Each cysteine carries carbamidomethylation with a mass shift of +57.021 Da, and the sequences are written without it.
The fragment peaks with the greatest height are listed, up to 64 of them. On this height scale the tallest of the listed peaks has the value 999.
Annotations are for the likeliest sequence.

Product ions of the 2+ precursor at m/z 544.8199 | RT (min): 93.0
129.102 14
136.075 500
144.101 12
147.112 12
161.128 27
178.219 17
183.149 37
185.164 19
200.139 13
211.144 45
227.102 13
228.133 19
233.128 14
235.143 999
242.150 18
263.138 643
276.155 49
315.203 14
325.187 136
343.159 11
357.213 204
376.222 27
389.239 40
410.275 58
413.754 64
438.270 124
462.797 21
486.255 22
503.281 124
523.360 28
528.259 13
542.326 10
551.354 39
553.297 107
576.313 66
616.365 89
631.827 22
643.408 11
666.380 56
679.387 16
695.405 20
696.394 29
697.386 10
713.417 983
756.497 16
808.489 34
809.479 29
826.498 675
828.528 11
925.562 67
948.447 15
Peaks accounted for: no ion series assigned
Top hit: no reliable match
Precursor neutral mass: 1087.625 Da

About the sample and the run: Source organism: Homo sapiens. Recorded for this sample: material: retinal pigment epithelium, organelle-enriched fraction; clinical group: early AMD (Minnesota Grading System stage 2). The protein sample was treated with trypsin for digestion. MS used: Orbitrap Fusion Lumos.